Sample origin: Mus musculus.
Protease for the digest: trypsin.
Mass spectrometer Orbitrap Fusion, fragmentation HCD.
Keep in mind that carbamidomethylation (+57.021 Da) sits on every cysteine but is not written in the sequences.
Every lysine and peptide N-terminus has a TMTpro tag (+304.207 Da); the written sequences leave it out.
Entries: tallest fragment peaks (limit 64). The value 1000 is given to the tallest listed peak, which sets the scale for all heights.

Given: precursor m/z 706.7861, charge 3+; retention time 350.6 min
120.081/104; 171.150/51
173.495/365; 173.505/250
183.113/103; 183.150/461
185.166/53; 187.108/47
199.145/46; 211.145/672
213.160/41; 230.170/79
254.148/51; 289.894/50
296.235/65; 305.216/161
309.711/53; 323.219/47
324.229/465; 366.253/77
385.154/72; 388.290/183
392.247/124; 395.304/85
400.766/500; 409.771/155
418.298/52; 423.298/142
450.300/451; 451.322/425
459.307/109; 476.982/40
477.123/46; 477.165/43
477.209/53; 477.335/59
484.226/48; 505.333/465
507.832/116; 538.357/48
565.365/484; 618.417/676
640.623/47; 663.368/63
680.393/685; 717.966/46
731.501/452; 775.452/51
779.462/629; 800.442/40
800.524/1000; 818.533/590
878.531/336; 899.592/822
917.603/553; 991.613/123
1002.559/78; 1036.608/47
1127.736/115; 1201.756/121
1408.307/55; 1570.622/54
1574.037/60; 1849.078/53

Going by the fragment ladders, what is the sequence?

With m/z 706.7861 and charge 3+, the precursor has a neutral mass of 2117.336 Da.

For the y series, read from the C-terminus and start from water plus a proton (19.018):
y1 451.322: +432.304 = K(+304.21)
y2 565.365: +114.043 = N
y3 680.393: +115.028 = D
y4 779.462: +99.069 = V
y5 878.531: +99.069 = V
y6 991.613: +113.082 = L/I
y8 1201.756: +210.143 = possibly L/I + P
Subtract the last y ion from the whole peptide (MH+): 916.59 = a gap, left open

With a proton (1.007) as the starting point, the b ladder from the N-terminus reads:
b1 392.247: +391.240 = S with the terminal +304.21
b2 505.333: +113.086 = L/I
b3 618.417: +113.084 = L/I
b4 731.501: +113.084 = L/I
b5 818.533: +87.032 = S
b6 917.603: +99.070 = V
b8 1127.736: +210.133 = possibly L/I + P

Putting the steps together: SLLLSV<210.133>LVVDNK. This is not a full sequence. Any L could be I.

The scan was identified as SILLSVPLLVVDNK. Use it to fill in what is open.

- PL: calculated 210.137, observed 210.133
The peptide's calculated mass is 2117.332 Da.

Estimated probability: 0.99
Fragment matches:
mz,ion
171.150,int VV-CO
183.150,int PL-CO
185.166,int LV-CO
187.108,int SV
199.145,int VV
211.145,int PL
213.160,int LV
305.216,cleaved tag
324.229,int PLL
392.247,b1+
423.298,int VPLL
451.322,y1+
477.335,a2+
505.333,b2+
565.365,y2+
618.417,b3+
663.368,y3-NH3+
680.393,y3+
731.501,b4+
779.462,y4+
800.524,b5-H2O+
818.533,b5+
878.531,y5+
899.592,b6-H2O+
917.603,b6+
991.613,y6+
1127.736,b8+
1201.756,y8+